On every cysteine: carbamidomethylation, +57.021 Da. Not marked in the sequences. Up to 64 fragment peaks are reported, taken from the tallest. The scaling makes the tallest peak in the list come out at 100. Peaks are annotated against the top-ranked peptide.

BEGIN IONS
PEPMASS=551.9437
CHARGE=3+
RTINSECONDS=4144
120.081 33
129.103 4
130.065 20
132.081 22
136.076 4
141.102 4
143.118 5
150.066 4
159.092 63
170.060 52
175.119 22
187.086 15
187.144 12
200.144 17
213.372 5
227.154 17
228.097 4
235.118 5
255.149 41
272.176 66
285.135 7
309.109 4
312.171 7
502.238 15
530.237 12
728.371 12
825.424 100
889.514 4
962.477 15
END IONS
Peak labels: 175.119: y(1) +R | 728.371: y(6) | 825.424: y(7) +P | 962.477: y(8) +H | 272.176: a(2) | 235.118: int. HP | 285.135: int. FH | 120.081: immonium F | 136.076: immonium Y | 159.092: immonium W
Likeliest peptide: WIGSTFHPGYSVFR
Reliability: fairly high, 90%
Could also be: -
Cleavages seen: 4 of 13 | Measured neutral mass: 1652.809 Da

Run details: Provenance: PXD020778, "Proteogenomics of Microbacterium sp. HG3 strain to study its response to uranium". The sample material stems from Microbacterium sp. Experimental condition: strain: HG3. Protein digestion was performed with trypsin. Recorded on Q Exactive HF.